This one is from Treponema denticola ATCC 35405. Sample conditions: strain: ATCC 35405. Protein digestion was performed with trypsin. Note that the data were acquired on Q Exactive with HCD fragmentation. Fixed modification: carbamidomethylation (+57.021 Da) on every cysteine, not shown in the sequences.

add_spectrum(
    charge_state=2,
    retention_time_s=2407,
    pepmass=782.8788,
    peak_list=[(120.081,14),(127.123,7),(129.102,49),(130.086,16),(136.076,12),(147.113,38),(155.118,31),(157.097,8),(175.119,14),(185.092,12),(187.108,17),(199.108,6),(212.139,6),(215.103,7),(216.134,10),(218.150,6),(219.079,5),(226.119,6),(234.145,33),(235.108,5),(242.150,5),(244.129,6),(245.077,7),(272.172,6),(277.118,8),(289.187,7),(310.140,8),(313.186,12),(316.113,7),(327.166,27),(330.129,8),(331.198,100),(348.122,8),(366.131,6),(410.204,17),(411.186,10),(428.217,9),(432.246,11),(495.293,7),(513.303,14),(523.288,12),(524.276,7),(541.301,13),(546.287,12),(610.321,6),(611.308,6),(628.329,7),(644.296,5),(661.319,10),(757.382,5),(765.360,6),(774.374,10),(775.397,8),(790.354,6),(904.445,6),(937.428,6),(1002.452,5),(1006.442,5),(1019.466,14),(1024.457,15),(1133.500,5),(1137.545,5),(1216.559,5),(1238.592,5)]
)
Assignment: (+26.02)-KGDTISFEDNTPSK (prob. 90%)
Mods: an acetaldehyde adduct on the N-terminus; Intensity explained: 83%; Bond coverage: 13 of 13; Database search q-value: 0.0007
Peak labels: 120.081 [Imm-F]; 127.123 [a(1)]; 129.102 [y(1)-H2O]; 130.086 [y(1)-NH3]; 147.113 [y(1)]; 155.118 [b(1)]; 157.097 [int PS-CO]; 185.092 [int PS]; 199.108 [int TP]; 212.139 [b(2)]; 216.134 [y(2)-H2O]; 234.145 [y(2)]; 235.108 [int SF]; 245.077 [int ED]; 277.118 [int FE]; 310.140 [b(3)-NH3]; 313.186 [y(3)-H2O]; 327.166 [b(3)]; 331.198 [y(3)]; 410.204 [b(4)-H2O]; 411.186 [b(4)-NH3]; 428.217 [b(4)]; 432.246 [y(4)]; 513.303 [a(5)]; 523.288 [b(5)-H2O]; 524.276 [b(5)-NH3]; 541.301 [b(5)]; 546.287 [y(5)]; 610.321 [b(6)-H2O]; 611.308 [b(6)-NH3]; 628.329 [b(6)]; 644.296 [y(6)-NH3]; 661.319 [y(6)]; 757.382 [b(7)-H2O]; 774.374 [parent-NH3++]; 775.397 [b(7)]; 790.354 [y(7)]; 904.445 [b(8)]; 937.428 [y(8)]; 1002.452 [b(9)-NH3]; 1006.442 [y(9)-H2O]; 1019.466 [b(9)]; 1024.457 [y(9)]; 1133.500 [b(10)]; 1137.545 [y(10)]; 1216.559 [b(11)-H2O]; 1238.592 [y(11)]